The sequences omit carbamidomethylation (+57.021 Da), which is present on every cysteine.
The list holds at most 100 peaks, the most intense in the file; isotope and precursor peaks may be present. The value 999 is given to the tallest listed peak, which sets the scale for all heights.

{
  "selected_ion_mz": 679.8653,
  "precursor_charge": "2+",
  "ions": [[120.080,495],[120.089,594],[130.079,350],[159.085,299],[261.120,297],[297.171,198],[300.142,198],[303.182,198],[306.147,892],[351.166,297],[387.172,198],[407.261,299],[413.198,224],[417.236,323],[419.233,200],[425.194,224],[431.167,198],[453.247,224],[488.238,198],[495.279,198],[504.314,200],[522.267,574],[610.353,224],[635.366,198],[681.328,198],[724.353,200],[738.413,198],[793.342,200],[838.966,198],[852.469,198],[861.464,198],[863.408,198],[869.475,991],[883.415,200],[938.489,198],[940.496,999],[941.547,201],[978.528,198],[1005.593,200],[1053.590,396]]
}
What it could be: {"TGFIASFLDFLK": 0.90}
Calculated mass: 1357.7282 Da | Mass error: -8.9 ppm | Matched intensity: 38% | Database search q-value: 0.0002
Annotated peaks: 407.261 y3, 635.366 y5, 869.475 y7, 940.496 y8, 1053.590 y9, 306.147 b3, 419.233 b4, 724.353 b7, 120.080 immonium F

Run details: Biological source: Homo sapiens. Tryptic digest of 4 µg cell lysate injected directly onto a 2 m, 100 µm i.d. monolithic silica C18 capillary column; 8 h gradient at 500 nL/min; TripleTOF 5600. Sample details: strain: 201B7 induced pluripotent stem cell line (passage 32); material: cell lysate tryptic digest. The peptides result from digestion with trypsin. Acquired on TripleTOF 5600.